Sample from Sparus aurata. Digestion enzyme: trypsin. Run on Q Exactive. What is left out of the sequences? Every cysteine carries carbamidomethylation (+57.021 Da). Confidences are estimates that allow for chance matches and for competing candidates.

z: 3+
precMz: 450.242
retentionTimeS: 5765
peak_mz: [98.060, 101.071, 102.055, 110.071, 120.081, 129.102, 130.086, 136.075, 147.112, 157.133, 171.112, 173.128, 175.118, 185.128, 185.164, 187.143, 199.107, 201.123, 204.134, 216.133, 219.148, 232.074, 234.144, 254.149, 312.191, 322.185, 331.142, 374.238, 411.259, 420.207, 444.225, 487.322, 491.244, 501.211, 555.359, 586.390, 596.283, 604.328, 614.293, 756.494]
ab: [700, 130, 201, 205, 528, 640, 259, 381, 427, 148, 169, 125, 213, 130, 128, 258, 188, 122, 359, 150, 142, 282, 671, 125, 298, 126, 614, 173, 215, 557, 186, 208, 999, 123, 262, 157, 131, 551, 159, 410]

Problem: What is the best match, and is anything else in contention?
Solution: CAVITSILAGESK [0.99]

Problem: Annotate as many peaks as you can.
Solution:
mz,ion
491.244,y5
234.144,y2
129.102,y1-H2O
331.142,b3
420.207,y4
604.328,y6
147.112,y1
232.074,b2
130.086,y1-NH3
102.055,immonium E
444.225,b4
171.112,int AV
614.293,b6-H2O
216.133,y2-H2O
157.133,int LA-CO
185.128,int LA
173.128,int SI-CO
201.123,int SI

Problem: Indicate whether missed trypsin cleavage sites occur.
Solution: There are none.

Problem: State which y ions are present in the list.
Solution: y1, y2, y4, y5 and y6.

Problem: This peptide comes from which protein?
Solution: Si:ch211-215k15.4 (A0A671XS31), residues 96 to 108; the same sequence is also encoded elsewhere (other genes: 6).

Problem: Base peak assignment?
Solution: The annotation at m/z 491.244 is y5, which stands for the last 5 residues (AGESK), charge 1+.